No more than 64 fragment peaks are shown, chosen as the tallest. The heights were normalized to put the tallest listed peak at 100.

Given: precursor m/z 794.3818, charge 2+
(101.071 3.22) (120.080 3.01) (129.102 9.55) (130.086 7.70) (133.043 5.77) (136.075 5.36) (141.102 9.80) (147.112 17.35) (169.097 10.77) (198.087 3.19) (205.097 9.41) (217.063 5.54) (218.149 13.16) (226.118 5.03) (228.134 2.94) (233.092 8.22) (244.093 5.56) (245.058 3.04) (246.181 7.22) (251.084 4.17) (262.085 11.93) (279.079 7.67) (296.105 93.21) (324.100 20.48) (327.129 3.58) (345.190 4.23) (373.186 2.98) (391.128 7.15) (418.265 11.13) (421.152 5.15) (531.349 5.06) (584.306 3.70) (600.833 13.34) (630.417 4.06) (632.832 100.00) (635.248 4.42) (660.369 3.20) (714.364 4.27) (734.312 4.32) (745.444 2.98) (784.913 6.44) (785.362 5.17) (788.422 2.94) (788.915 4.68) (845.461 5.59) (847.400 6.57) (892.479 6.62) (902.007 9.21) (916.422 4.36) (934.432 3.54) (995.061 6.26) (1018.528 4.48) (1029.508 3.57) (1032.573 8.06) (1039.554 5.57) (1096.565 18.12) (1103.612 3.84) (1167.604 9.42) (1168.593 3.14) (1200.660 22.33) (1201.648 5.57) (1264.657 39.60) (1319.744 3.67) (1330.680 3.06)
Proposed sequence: C[+57.0215]YPAGFM[+15.9949]DVISIAK, almost certain
Modifications: carbamidomethylation on C1 and oxidation on M7
Calculated monoisotopic mass: 1586.7473 Da
Mass error: +1.1 ppm
Matched intensity: 75%
Bond coverage: 12 of 13
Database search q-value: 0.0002
Protein match: 40S ribosomal protein S4 (AXG93_2167s1280, A0A176W437)
Position in protein: 81-94
Organism: Marchantia polymorpha
Precursor neutral mass: 1586.749 Da
Residues the ladder does not order: S11-I12
Peak annotations:
* 120.080 = imm. F
* 129.102 = y1-H2O+
* 130.086 = y1-NH3+
* 133.043 = a1+
* 136.075 = imm. Y
* 141.102 = int PA-CO
* 147.112 = y1+
* 169.097 = int PA
* 205.097 = int GF
* 218.149 = y2+
* 226.118 = int PAG
* 296.105 = a2+
* 324.100 = b2+
* 373.186 = int PAGF
* 418.265 = y4+
* 421.152 = b3+
* 531.349 = y5+
* 584.306 = y11++
* 600.833 = y12-CH4SO++
* 630.417 = y6+
* 632.832 = y12++
* 635.248 = int PAGFM[+15.9949]D
* 714.364 = y13++
* 745.444 = y7+
* 892.479 = y8+
* 1032.573 = y10-CH4SO+
* 1039.554 = y9+
* 1096.565 = y10+
* 1103.612 = y11-CH4SO+
* 1167.604 = y11+
* 1200.660 = y12-CH4SO+
* 1264.657 = y12+

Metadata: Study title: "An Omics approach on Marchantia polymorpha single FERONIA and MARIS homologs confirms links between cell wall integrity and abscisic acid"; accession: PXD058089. The sample is from Marchantia polymorpha. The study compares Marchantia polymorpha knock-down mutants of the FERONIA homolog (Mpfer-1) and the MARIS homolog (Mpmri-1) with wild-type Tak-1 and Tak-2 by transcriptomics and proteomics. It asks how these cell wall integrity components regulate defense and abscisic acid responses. Recorded for this sample: run type: fraction series; material: thallus with rhizoids; pooled conditions: Tak-1, Tak-2, Mpfer-1, Mpmri-1; extract: strong cation exchange fractionation; fraction: SCX fraction 5. Proteolytic enzyme: trypsin. Tandem mass spectra were obtained on Q Exactive Plus by means of HCD fragmentation.